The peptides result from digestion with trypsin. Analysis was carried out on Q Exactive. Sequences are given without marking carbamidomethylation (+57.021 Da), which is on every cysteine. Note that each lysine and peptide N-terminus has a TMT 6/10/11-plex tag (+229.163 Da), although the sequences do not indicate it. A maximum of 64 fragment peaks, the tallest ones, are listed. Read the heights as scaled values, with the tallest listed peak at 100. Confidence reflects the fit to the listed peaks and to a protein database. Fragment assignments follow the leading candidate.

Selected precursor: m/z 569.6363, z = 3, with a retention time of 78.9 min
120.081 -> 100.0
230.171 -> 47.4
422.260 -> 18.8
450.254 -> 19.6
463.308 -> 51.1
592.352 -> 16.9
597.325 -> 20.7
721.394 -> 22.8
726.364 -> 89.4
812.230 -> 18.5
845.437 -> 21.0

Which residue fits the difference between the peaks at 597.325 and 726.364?
Subtraction gives 129.039, which matches the residue mass of glutamate (E) (129.043).

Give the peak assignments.
- y2, 463.308
- y3, 592.352
- y4, 721.394
- b2, 450.254
- b3, 597.325
- b4, 726.364
- a2, 422.260
- immonium F, 120.081
- tag ion, 230.171

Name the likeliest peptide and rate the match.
{"GYFEFIEESK": 0.99}